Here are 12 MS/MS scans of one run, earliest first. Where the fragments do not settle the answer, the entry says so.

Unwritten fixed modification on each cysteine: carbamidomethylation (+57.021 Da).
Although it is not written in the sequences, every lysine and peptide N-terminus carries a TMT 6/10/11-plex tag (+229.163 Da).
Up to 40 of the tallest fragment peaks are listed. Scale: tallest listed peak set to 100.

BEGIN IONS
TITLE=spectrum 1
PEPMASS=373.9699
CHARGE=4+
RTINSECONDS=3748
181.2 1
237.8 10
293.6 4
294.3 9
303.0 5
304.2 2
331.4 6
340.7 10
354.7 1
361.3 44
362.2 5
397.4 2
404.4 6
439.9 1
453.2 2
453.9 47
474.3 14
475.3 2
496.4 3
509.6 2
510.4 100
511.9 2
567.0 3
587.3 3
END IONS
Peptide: FGHHVVIIGQ(+0.98)R (98%)
Molecular formula: C66[13C]4H110N19[15N]O16; Calculated monoisotopic mass: 1491.8513 Da; Error: -0.6 ppm; Cleavages seen: 4 of 10; Protein: 40S ribosomal protein S7 (PAPYR_4824, A0ABQ8UJ93); Residues: 88-98; Taxon: Paratrimastix pyriformis
Assignments:
y4²⁺	237.8
y5²⁺	294.3
b7³⁺	340.7
y3	361.3
y3 M+1	362.2
b5²⁺	404.4
b6²⁺	453.9
y4	474.3
y4 M+1	475.3
b7²⁺	510.4
b8²⁺	567.0
y5	587.3

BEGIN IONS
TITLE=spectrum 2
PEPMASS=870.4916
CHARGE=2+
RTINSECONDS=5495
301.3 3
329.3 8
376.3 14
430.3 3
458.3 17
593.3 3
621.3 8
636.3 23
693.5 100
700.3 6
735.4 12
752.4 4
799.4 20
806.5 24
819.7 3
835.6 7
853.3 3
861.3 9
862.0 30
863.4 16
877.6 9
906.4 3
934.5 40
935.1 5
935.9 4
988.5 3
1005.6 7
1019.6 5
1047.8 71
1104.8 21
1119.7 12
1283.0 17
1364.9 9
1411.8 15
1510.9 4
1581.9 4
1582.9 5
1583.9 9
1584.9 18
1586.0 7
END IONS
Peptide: VQ(+0.98)YNQAIGPYK (99%)
Molecular formula: C75[13C]8H128N16[15N]2O22; Calculated monoisotopic mass: 1738.9660 Da; Error: +1.5 ppm; Cleavages seen: 9 of 10
Assignments:
a1	301.3
b1	329.3
y1	376.3
a2	430.3
b2	458.3
a3	593.3
b3	621.3
y3	636.3
y4	693.5
b4	735.4
y5	806.5
a5	835.6
precursor-H2O²⁺	861.3
b5	863.4
y6	877.6
a6	906.4
b6	934.5
y7-NH3	988.5
y7	1005.6
a7	1019.6
b7	1047.8
b8	1104.8
y8	1119.7
y9	1283.0
b10	1364.9
y10	1411.8

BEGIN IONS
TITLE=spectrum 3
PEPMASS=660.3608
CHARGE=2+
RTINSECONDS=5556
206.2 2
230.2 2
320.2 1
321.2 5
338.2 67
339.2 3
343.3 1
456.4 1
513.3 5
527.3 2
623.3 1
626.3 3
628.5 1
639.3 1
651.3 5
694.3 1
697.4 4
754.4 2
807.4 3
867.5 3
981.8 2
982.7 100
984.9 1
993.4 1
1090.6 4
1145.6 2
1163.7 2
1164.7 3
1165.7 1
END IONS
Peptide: PGELAGLDYR (99%)
Molecular formula: C56[13C]4H95N14[15N]O18; Calculated monoisotopic mass: 1318.7084 Da; Error: -1.0 ppm; Cleavages seen: 7 of 9; Protein: Arp2/3 complex 34 kDa subunit (PAPYR_7674, A0ABQ8UEU1); Residues: 171-180; Taxon: Paratrimastix pyriformis
Assignments:
y2-NH3	321.2
y2	338.2
b3	513.3
b4	626.3
precursor-H2O²⁺	651.3
b5	697.4
b6	754.4
y7	807.4
b7	867.5
b8	982.7
b9	1145.6

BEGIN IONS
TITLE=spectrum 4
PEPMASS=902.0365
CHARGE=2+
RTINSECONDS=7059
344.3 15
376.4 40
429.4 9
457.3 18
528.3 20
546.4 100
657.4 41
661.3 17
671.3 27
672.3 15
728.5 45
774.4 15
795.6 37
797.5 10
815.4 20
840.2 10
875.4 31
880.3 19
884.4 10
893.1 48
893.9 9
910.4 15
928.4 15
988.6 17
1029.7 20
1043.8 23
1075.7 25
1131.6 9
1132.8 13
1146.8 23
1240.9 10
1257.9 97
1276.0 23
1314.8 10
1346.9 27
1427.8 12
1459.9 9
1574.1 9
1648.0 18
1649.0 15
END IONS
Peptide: NIAEASLTIDGIK (99%)
Molecular formula: C74[13C]8H141N17[15N]2O25; Calculated monoisotopic mass: 1802.0555 Da; Error: +1.6 ppm; Cleavages seen: 12 of 12; Protein: RNA helicase (PAPYR_216, A0ABQ8UV61); Residues: 777-789; Taxon: Paratrimastix pyriformis
Assignments:
b1	344.3
y1	376.4
a2	429.4
b2	457.3
b3	528.3
y3	546.4
b4	657.4
y4	661.3
b5	728.5
y5	774.4
b6-H2O	797.5
b6	815.4
y6	875.4
precursor-H2O²⁺	893.1
b7-H2O	910.4
b7	928.4
y7	988.6
b8	1029.7
y8	1075.7
y9	1146.8
b10	1257.9
b11	1314.8
y11	1346.9
b12	1427.8
y12	1459.9

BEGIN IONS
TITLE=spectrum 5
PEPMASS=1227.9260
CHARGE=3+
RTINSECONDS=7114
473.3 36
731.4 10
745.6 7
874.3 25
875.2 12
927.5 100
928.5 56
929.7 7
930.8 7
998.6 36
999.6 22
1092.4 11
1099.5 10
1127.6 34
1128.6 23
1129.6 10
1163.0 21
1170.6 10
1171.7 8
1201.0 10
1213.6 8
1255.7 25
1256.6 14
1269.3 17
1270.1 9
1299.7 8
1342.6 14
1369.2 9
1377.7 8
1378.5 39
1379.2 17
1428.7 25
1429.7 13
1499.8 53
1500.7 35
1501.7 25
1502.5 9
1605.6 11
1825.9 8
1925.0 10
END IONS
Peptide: QEEEEPQ(+0.98)AEEAPEVVEEAATEEAPVEEPK (35%) or Q(+0.98)EEEEPQAEEAPEVVEEAATEEAPVEEPK (25%) or QEEEEPQAEEAPEVVEEAATEEAPVEEPK isolated at M+1 (5%)
Assignments (first sequence):
y2	473.3
y4	731.4
b5	874.3
b5 M+1	875.2
y6	927.5
y6 M+1	928.5
y7	998.6
y7 M+1	999.6
b17²⁺	1092.4
y8	1127.6
y8 M+1	1128.6
b19²⁺	1163.0
b20²⁺	1213.6
b21-H2O²⁺	1269.3
b22²⁺	1342.6
b23-H2O²⁺	1369.2
b23²⁺	1378.5
y11	1428.7
y12	1499.8
b27²⁺	1605.6
b14	1825.9
b15	1925.0

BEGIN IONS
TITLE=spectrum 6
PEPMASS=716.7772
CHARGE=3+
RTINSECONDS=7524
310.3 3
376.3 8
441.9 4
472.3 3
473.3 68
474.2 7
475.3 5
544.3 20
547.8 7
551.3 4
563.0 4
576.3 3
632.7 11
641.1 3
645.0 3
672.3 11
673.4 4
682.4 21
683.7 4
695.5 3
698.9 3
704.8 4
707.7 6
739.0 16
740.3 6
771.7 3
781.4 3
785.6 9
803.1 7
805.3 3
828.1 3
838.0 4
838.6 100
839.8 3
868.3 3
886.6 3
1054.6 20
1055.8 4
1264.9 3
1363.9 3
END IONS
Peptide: IAQVVQGQ(+0.98)PIVLQAPK (80%) or IAQVVQ(+0.98)GQPIVLQAPK (15%)
The doubt is over which residue is modified.
Protein: Uncharacterized protein (PAPYR_6354, A0ABQ8UFN8); Residues: 80-95; Taxon: Paratrimastix pyriformis
Assignments (first sequence):
y1	376.3
y2	473.3
y2 M+1	474.2
y3	544.3
y8²⁺	547.8
b9²⁺	576.3
b10²⁺	632.7
y10²⁺	641.1
y4	672.3
b11²⁺	682.4
y11²⁺	704.8
b12²⁺	739.0
b5	740.3
y5	785.6
b13²⁺	803.1
b14²⁺	838.6
b8	1054.6
b8 M+1	1055.8
b11	1363.9

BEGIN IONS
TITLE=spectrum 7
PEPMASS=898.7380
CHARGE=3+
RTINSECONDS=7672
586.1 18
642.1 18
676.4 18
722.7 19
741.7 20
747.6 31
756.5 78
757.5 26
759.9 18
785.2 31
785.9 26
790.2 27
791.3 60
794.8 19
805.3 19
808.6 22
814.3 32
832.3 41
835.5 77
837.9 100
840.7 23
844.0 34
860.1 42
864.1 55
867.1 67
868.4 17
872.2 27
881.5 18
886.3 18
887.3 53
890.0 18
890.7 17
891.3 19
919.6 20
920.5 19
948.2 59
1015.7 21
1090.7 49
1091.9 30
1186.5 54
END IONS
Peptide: ENIAVYGNPQQCQYCGQMSAF (70%)
Assignments:
b11²⁺	722.7
b5	756.5
b5 M+1	757.5
b6	919.6
b14²⁺	948.2
b8	1090.7
b18²⁺	1186.5

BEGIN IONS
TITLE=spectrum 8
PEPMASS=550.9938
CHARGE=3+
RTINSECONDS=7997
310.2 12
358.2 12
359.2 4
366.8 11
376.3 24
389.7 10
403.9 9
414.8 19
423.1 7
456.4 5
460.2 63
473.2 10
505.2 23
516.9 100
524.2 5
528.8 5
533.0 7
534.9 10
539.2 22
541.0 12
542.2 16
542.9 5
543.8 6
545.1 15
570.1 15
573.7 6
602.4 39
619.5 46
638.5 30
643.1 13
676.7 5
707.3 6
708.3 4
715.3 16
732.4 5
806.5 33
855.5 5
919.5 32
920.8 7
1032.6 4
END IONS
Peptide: LCFGVLLNEK (99%)
Molecular formula: C70[13C]8H129N15[15N]2O19S; Calculated monoisotopic mass: 1649.9580 Da; Error: +0.9 ppm; Cleavages seen: 6 of 9; Protein: AP-2 complex subunit alpha-1 (PAPYR_3269, A0ABQ8USV9); Residues: 92-101; Taxon: Paratrimastix pyriformis
Assignments:
y3²⁺	310.2
y4²⁺	366.8
y1	376.3
b5²⁺	403.9
y5²⁺	423.1
b6²⁺	460.2
y6²⁺	473.2
y2	505.2
b7²⁺	516.9
precursor-H2O³⁺	545.1
y3	619.5
b9²⁺	638.5
b4	707.3
y4-NH3	715.3
y4	732.4
b5	806.5
b6	919.5
b7	1032.6

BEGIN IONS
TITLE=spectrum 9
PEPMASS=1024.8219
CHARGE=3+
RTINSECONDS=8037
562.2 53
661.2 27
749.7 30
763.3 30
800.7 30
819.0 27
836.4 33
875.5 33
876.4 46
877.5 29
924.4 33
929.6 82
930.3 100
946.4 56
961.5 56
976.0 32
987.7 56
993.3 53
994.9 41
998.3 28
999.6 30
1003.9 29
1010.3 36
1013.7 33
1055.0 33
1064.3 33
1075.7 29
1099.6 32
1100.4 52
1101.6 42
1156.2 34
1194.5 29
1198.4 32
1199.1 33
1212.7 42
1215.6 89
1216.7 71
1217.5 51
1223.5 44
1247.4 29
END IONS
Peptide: LTTCMTYN(+0.98)GAMTGDLHEALTVVCQR (85%)
Molecular formula: C125[13C]4H211N34[15N]O43S4; Calculated monoisotopic mass: 3071.4387 Da; Error: +1.7 ppm; Cleavages seen: 11 of 24; Protein: AB-hydrolase YheT (PAPYR_4699, A0ABQ8UM90); Residues: 166-190; Taxon: Paratrimastix pyriformis
Assignments:
y4	562.2
y5	661.2
y13²⁺	749.7
b5	836.4
y7	875.5
y17²⁺	929.6
y8	946.4
b16²⁺	999.6
b17²⁺	1064.3
y9	1075.7
b18²⁺	1099.6
b7	1100.4
b7 M+1	1101.6
b19²⁺	1156.2
y10-H2O	1194.5
y10	1212.7
b8	1215.6
b8 M+1	1216.7

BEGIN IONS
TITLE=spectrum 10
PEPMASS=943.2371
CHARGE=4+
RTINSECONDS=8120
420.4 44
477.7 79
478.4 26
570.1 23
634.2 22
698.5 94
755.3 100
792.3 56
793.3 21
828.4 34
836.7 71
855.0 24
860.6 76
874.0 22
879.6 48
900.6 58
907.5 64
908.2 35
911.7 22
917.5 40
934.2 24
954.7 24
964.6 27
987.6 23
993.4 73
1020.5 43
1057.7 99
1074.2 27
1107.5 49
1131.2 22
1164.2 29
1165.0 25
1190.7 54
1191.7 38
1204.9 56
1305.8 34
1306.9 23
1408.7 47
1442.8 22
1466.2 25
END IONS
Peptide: HKDDLAEQLYQQADVNHDGLIDLEEFVR isolated at M+1 (90%)
Molecular formula: C160[13C]8H260N42[15N]2O54; Calculated monoisotopic mass: 3767.9161 Da; Cleavages seen: 19 of 27; Protein: EF-hand domain-containing protein (PAPYR_7501, A0ABQ8UCX7); Residues: 102-129; Taxon: Paratrimastix pyriformis
Assignments:
b3²⁺	420.4
b4²⁺	477.7
b6²⁺	570.1
b7²⁺	634.2
b8²⁺	698.5
b9²⁺	755.3
y6 or y20³⁺	792.3
y14²⁺	828.4
b10²⁺	836.7
b18³⁺	860.6
b19³⁺	879.6
b11²⁺	900.6
y7	907.5
b20³⁺	917.5
b4	954.7
b12²⁺	964.6
b22³⁺	993.4
y8	1020.5
b14²⁺	1057.7
b24³⁺	1074.2
b15²⁺	1107.5
y19²⁺	1131.2
b16²⁺	1164.2
y10	1190.7
y10 M+1	1191.7
y11	1305.8
y11 M+1	1306.9
y24²⁺	1408.7
y12	1442.8
y25²⁺	1466.2

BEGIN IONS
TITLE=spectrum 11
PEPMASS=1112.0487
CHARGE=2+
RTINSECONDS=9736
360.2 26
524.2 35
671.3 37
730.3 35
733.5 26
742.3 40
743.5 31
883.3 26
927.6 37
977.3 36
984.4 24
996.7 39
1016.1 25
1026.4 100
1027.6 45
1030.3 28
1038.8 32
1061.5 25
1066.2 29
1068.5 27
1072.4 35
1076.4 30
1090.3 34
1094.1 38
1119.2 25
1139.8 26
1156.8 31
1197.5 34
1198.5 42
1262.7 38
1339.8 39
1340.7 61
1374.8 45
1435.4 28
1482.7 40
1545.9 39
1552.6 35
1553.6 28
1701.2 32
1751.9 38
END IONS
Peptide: FFFAANVEAFCPAEAFR (80%)
Assignments:
b2	524.2
b3	671.3
b4	742.3
b6	927.6
b7	1026.4
y9	1068.5
y10	1197.5
y14	1552.6
y14 M+1	1553.6

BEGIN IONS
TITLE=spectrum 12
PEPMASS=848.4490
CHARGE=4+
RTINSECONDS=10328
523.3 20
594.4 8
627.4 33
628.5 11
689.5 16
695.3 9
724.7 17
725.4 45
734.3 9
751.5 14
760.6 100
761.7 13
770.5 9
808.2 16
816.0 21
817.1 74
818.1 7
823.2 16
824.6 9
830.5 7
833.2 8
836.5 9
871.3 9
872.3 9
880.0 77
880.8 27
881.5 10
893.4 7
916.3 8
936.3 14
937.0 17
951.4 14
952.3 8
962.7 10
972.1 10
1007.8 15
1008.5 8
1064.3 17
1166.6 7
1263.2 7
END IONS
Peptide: ALAAAPGSPALDLAALGAYCAATIQGATASW(+3.99)AR (35%)
Assignments:
y4	523.3
y5	594.4
b5	627.4
b5 M+1	628.5
y6	695.3
y14²⁺	734.3
b15²⁺	760.6
b16-H2O²⁺	808.2
y15²⁺	816.0
b16²⁺	817.1
y8	823.2
b17-H2O²⁺	836.5
y17²⁺	880.0
y18²⁺	936.3
y9	951.4
y9 M+1	952.3
b19²⁺	962.7
y19²⁺	972.1
y20²⁺	1007.8
y21²⁺ or y10	1064.3

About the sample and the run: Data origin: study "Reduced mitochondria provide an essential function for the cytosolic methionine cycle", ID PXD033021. Species: Paratrimastix pyriformis. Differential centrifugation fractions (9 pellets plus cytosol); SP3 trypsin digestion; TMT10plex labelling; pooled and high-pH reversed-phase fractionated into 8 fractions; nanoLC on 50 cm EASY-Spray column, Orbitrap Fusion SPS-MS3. Sample details: material: cells; tmt channels: differential centrifugation subcellular fractions (LOPIT). Cleavage enzyme: trypsin. The peptide ions were fragmented by CID; the mass spectrometer was Orbitrap Fusion. Fragment masses are of low resolution, good to about 0.5 m/z.